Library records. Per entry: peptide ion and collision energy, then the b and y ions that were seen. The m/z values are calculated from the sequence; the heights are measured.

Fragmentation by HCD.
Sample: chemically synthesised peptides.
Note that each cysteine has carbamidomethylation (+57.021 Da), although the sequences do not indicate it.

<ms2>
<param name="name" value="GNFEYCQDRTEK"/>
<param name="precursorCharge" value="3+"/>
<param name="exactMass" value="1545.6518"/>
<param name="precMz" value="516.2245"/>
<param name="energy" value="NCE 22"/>
<peaks>
<p mz="147.11" intensity="7" ion="y_1"/>
<p mz="172.07" intensity="199" ion="b_2"/>
<p mz="267.16" intensity="4" ion="y_4++"/>
<p mz="319.14" intensity="49" ion="b_3"/>
<p mz="324.67" intensity="4" ion="y_5++"/>
<p mz="388.70" intensity="19" ion="y_6++"/>
<p mz="448.18" intensity="21" ion="b_4"/>
<p mz="468.71" intensity="152" ion="y_7++"/>
<p mz="550.25" intensity="999" ion="y_8++"/>
<p mz="614.77" intensity="500" ion="y_9++"/>
<p mz="688.30" intensity="992" ion="y_10++"/>
<p mz="776.39" intensity="6" ion="y_6"/>
</peaks>
</ms2>

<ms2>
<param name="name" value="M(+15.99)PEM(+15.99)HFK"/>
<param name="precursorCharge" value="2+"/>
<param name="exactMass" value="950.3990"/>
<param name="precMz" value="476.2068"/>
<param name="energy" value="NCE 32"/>
<peaks>
<p mz="147.11" intensity="999" ion="y_1"/>
<p mz="294.18" intensity="286" ion="y_2"/>
<p mz="402.69" intensity="109" ion="y_6++"/>
<p mz="431.24" intensity="104" ion="y_3"/>
<p mz="707.32" intensity="98" ion="y_5"/>
<p mz="804.37" intensity="373" ion="y_6"/>
</peaks>
</ms2>

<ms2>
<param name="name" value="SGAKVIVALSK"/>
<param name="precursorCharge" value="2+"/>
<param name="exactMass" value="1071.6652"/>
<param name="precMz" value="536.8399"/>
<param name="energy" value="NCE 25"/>
<peaks>
<p mz="145.06" intensity="44" ion="b_2"/>
<p mz="147.11" intensity="288" ion="y_1"/>
<p mz="216.10" intensity="51" ion="b_3"/>
<p mz="234.14" intensity="844" ion="y_2"/>
<p mz="344.19" intensity="216" ion="b_4"/>
<p mz="347.23" intensity="167" ion="y_3"/>
<p mz="363.73" intensity="59" ion="b_8++"/>
<p mz="418.27" intensity="252" ion="y_4"/>
<p mz="429.29" intensity="489" ion="y_8++"/>
<p mz="443.26" intensity="437" ion="b_5"/>
<p mz="463.79" intensity="63" ion="b_10++"/>
<p mz="464.81" intensity="309" ion="y_9++"/>
<p mz="493.32" intensity="51" ion="y_10++"/>
<p mz="517.33" intensity="244" ion="y_5"/>
<p mz="556.35" intensity="190" ion="b_6"/>
<p mz="630.42" intensity="872" ion="y_6"/>
<p mz="655.41" intensity="229" ion="b_7"/>
<p mz="726.45" intensity="445" ion="b_8"/>
<p mz="729.49" intensity="999" ion="y_7"/>
<p mz="839.53" intensity="623" ion="b_9"/>
<p mz="857.58" intensity="158" ion="y_8"/>
<p mz="926.57" intensity="381" ion="b_10"/>
</peaks>
</ms2>

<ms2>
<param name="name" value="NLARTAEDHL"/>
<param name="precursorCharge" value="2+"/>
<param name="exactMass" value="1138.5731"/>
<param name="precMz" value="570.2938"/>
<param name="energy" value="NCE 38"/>
<peaks>
<p mz="132.10" intensity="13" ion="y_1"/>
<p mz="228.13" intensity="48" ion="b_2"/>
<p mz="269.16" intensity="146" ion="y_2"/>
<p mz="299.17" intensity="14" ion="b_3"/>
<p mz="314.18" intensity="14" ion="b_6++"/>
<p mz="384.19" intensity="47" ion="y_3"/>
<p mz="455.27" intensity="42" ion="b_4"/>
<p mz="504.75" intensity="59" ion="b_9++"/>
<p mz="556.32" intensity="24" ion="b_5"/>
<p mz="584.27" intensity="14" ion="y_5"/>
<p mz="627.36" intensity="19" ion="b_6"/>
<p mz="685.32" intensity="21" ion="y_6"/>
<p mz="756.40" intensity="147" ion="b_7"/>
<p mz="871.43" intensity="999" ion="b_8"/>
<p mz="912.45" intensity="67" ion="y_8"/>
<p mz="1008.49" intensity="24" ion="b_9"/>
</peaks>
</ms2>

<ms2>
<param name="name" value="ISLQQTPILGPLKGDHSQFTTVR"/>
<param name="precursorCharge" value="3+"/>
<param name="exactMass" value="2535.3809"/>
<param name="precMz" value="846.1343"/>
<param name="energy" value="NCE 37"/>
<peaks>
<p mz="175.12" intensity="450" ion="y_1"/>
<p mz="201.12" intensity="603" ion="b_2"/>
<p mz="476.28" intensity="144" ion="y_4"/>
<p mz="488.25" intensity="94" ion="y_8++"/>
<p mz="574.28" intensity="107" ion="y_10++"/>
<p mz="623.35" intensity="112" ion="y_5"/>
<p mz="638.33" intensity="271" ion="y_11++"/>
<p mz="743.39" intensity="360" ion="y_13++"/>
<p mz="751.41" intensity="113" ion="y_6"/>
<p mz="771.90" intensity="544" ion="y_14++"/>
<p mz="828.45" intensity="527" ion="y_15++"/>
<p mz="838.44" intensity="351" ion="y_7"/>
<p mz="884.99" intensity="130" ion="y_16++"/>
<p mz="933.52" intensity="999" ion="y_17++"/>
<p mz="975.50" intensity="734" ion="y_8"/>
<p mz="984.04" intensity="279" ion="y_18++"/>
<p mz="1090.53" intensity="165" ion="y_9"/>
<p mz="1147.55" intensity="821" ion="y_10"/>
<p mz="1275.64" intensity="311" ion="y_11"/>
<p mz="1388.73" intensity="142" ion="y_12"/>
<p mz="1485.78" intensity="196" ion="y_13"/>
<p mz="1542.80" intensity="423" ion="y_14"/>
<p mz="1655.89" intensity="198" ion="y_15"/>
</peaks>
</ms2>

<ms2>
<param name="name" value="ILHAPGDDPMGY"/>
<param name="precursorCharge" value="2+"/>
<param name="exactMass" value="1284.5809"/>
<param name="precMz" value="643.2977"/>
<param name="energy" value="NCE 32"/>
<peaks>
<p mz="182.08" intensity="601" ion="y_1"/>
<p mz="227.18" intensity="10" ion="b_2"/>
<p mz="239.10" intensity="596" ion="y_2"/>
<p mz="352.69" intensity="19" ion="b_7++"/>
<p mz="364.23" intensity="468" ion="b_3"/>
<p mz="370.14" intensity="62" ion="y_3"/>
<p mz="410.20" intensity="232" ion="b_8++"/>
<p mz="435.27" intensity="546" ion="b_4"/>
<p mz="458.73" intensity="234" ion="b_9++"/>
<p mz="467.20" intensity="185" ion="y_4"/>
<p mz="524.25" intensity="19" ion="b_10++"/>
<p mz="532.32" intensity="15" ion="b_5"/>
<p mz="552.76" intensity="22" ion="b_11++"/>
<p mz="589.35" intensity="13" ion="b_6"/>
<p mz="704.37" intensity="106" ion="b_7"/>
<p mz="819.40" intensity="999" ion="b_8"/>
<p mz="851.32" intensity="55" ion="y_8"/>
<p mz="916.45" intensity="159" ion="b_9"/>
<p mz="1047.49" intensity="185" ion="b_10"/>
<p mz="1104.51" intensity="123" ion="b_11"/>
</peaks>
</ms2>

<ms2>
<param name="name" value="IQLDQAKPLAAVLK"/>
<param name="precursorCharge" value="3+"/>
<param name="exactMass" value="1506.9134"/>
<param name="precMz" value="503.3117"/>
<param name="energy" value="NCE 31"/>
<peaks>
<p mz="147.11" intensity="173" ion="y_1"/>
<p mz="242.15" intensity="332" ion="b_2"/>
<p mz="260.20" intensity="150" ion="y_2"/>
<p mz="356.24" intensity="121" ion="y_7++"/>
<p mz="359.27" intensity="29" ion="y_3"/>
<p mz="501.34" intensity="47" ion="y_5"/>
<p mz="519.84" intensity="76" ion="y_10++"/>
<p mz="575.33" intensity="42" ion="b_11++"/>
<p mz="577.35" intensity="274" ion="y_11++"/>
<p mz="614.42" intensity="42" ion="y_6"/>
<p mz="633.89" intensity="999" ion="y_12++"/>
<p mz="697.92" intensity="508" ion="y_13++"/>
<p mz="711.48" intensity="410" ion="y_7"/>
<p mz="839.57" intensity="60" ion="y_8"/>
<p mz="910.61" intensity="63" ion="y_9"/>
<p mz="1007.59" intensity="64" ion="b_9"/>
</peaks>
</ms2>

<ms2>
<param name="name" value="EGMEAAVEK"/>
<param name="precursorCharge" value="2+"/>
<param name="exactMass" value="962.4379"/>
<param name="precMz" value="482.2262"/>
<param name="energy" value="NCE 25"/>
<peaks>
<p mz="147.11" intensity="191" ion="y_1"/>
<p mz="187.07" intensity="103" ion="b_2"/>
<p mz="223.63" intensity="2" ion="y_4++"/>
<p mz="259.15" intensity="10" ion="y_5++"/>
<p mz="276.16" intensity="373" ion="y_2"/>
<p mz="318.11" intensity="46" ion="b_3"/>
<p mz="323.67" intensity="18" ion="y_6++"/>
<p mz="375.22" intensity="309" ion="y_3"/>
<p mz="389.19" intensity="247" ion="y_7++"/>
<p mz="417.70" intensity="19" ion="y_8++"/>
<p mz="446.26" intensity="657" ion="y_4"/>
<p mz="447.15" intensity="13" ion="b_4"/>
<p mz="517.30" intensity="999" ion="y_5"/>
<p mz="589.23" intensity="9" ion="b_6"/>
<p mz="646.34" intensity="583" ion="y_6"/>
<p mz="688.30" intensity="5" ion="b_7"/>
<p mz="777.38" intensity="109" ion="y_7"/>
<p mz="817.34" intensity="4" ion="b_8"/>
<p mz="834.40" intensity="75" ion="y_8"/>
</peaks>
</ms2>

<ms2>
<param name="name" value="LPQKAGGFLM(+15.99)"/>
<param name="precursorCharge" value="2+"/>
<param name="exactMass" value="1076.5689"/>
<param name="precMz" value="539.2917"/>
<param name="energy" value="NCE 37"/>
<peaks>
<p mz="166.05" intensity="999" ion="y_1"/>
<p mz="211.14" intensity="68" ion="b_2"/>
<p mz="279.14" intensity="276" ion="y_2"/>
<p mz="339.20" intensity="33" ion="b_3"/>
<p mz="400.23" intensity="41" ion="b_8++"/>
<p mz="426.21" intensity="18" ion="y_3"/>
<p mz="467.30" intensity="22" ion="b_4"/>
<p mz="482.75" intensity="235" ion="y_9++"/>
<p mz="538.33" intensity="32" ion="b_5"/>
<p mz="540.25" intensity="16" ion="y_5"/>
<p mz="595.36" intensity="18" ion="b_6"/>
<p mz="611.29" intensity="33" ion="y_6"/>
<p mz="652.38" intensity="41" ion="b_7"/>
<p mz="739.38" intensity="117" ion="y_7"/>
<p mz="799.45" intensity="322" ion="b_8"/>
<p mz="867.44" intensity="81" ion="y_8"/>
<p mz="912.53" intensity="44" ion="b_9"/>
<p mz="964.49" intensity="77" ion="y_9"/>
</peaks>
</ms2>

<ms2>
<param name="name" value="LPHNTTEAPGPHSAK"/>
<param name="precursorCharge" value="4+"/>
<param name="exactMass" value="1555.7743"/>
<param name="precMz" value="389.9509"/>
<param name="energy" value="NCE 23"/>
<peaks>
<p mz="147.11" intensity="39" ion="y_1"/>
<p mz="218.15" intensity="13" ion="y_2"/>
<p mz="231.63" intensity="23" ion="b_4++"/>
<p mz="231.79" intensity="36" ion="y_7+++"/>
<p mz="255.47" intensity="13" ion="y_8+++"/>
<p mz="270.15" intensity="30" ion="y_5++"/>
<p mz="282.15" intensity="76" ion="b_5++"/>
<p mz="298.66" intensity="38" ion="y_6++"/>
<p mz="305.18" intensity="50" ion="y_3"/>
<p mz="332.17" intensity="13" ion="y_10+++"/>
<p mz="332.67" intensity="29" ion="b_6++"/>
<p mz="347.19" intensity="999" ion="y_7++"/>
<p mz="382.71" intensity="290" ion="y_8++"/>
<p mz="397.20" intensity="38" ion="b_7++"/>
<p mz="432.71" intensity="24" ion="b_8++"/>
<p mz="442.24" intensity="23" ion="y_4"/>
<p mz="447.22" intensity="78" ion="b_13+++"/>
<p mz="447.23" intensity="78" ion="y_9++"/>
<p mz="449.55" intensity="70" ion="y_13+++"/>
<p mz="462.25" intensity="34" ion="b_4"/>
<p mz="481.90" intensity="811" ion="y_14+++"/>
<p mz="497.75" intensity="69" ion="y_10++"/>
<p mz="539.29" intensity="62" ion="y_5"/>
<p mz="548.28" intensity="29" ion="y_11++"/>
<p mz="563.29" intensity="29" ion="b_5"/>
<p mz="596.32" intensity="107" ion="y_6"/>
<p mz="605.30" intensity="41" ion="y_12++"/>
<p mz="693.37" intensity="314" ion="y_7"/>
<p mz="764.40" intensity="37" ion="y_8"/>
<p mz="793.38" intensity="38" ion="b_7"/>
<p mz="893.45" intensity="14" ion="y_9"/>
</peaks>
</ms2>